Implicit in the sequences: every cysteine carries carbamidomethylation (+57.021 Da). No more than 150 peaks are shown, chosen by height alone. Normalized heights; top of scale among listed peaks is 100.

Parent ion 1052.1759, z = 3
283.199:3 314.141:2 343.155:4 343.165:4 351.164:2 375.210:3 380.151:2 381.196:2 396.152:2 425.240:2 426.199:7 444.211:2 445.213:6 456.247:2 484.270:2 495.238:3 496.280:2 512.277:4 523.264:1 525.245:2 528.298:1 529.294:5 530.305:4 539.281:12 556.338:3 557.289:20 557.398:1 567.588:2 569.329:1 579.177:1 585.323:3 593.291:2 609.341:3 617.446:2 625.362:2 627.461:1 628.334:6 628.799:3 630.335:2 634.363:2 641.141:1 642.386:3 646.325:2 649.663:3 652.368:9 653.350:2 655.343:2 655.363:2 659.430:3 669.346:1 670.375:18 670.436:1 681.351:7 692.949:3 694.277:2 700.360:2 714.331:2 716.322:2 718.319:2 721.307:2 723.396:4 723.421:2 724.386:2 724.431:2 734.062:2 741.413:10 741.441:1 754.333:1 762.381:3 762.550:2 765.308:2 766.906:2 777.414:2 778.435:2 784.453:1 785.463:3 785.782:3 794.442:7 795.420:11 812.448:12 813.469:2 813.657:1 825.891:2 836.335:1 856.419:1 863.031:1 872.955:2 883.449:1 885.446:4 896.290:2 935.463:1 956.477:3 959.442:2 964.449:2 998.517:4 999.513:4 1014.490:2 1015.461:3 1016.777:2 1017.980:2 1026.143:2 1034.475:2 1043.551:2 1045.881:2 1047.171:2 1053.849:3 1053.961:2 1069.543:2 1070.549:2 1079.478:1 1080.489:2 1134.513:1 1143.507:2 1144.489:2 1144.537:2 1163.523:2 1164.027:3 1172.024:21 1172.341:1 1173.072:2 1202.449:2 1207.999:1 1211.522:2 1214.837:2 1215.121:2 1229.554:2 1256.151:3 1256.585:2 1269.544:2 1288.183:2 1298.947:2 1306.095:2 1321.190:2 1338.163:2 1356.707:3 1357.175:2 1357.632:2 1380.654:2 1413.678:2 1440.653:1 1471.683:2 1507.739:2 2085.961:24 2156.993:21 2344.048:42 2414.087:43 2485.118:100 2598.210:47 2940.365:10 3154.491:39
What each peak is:
* 714.331 = y5
* 1143.507 = y9
* 1256.585 = y10 +I
* 628.799 = y10^2
* 964.449 = y15^2
* 2085.961 = y17 +GT
* 2156.993 = y18 +A
* 1172.024 = y20^2 +GE
* 2414.087 = y21 +A
* 2485.118 = y22 +A
* 2598.210 = y23 +I
* 1413.678 = y25^2 +DL
* 2940.365 = y26 +N
* 444.211 = b4
* 557.289 = b5 +L
* 670.375 = b6 +I
* 741.413 = b7 +A
* 812.448 = b8 +A
* 998.517 = b10 +GE
* 1069.543 = b11 +A
* 1034.475 = y17-18^2
* 1134.513 = y19-18^2
* 1163.523 = y20-17^2
* 426.199 = b4-18
* 539.281 = b5-18
* 652.368 = b6-18
* 653.350 = b6-17
* 723.396 = b7-18
* 724.386 = b7-17
* 794.442 = b8-18
* 795.420 = b8-17
* 529.294 = a5
* 642.386 = a6
* 784.453 = a8
* 3154.491 = parent
* 456.247 = LNDL internal
* 999.513 = b10 M+1
* 1070.549 = b11 M+1
* 1164.027 = y20-17^2 M+1
Peptide matches: {"TLNDLIAAGEAGTYDFVFIDADKFNYDR": 0.90}
Chemical formula: C143H208N34O47; Theoretical neutral mass: 3153.4931 Da; Bonds covered: 13 of 27; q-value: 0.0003; Source protein: Catechol-O-methyltransferase domain containing 1 (comtd1, A0A8C9ZD72); Measured neutral mass: 3153.506 Da

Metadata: Cleaved with trypsin. Recorded on timsTOF Pro.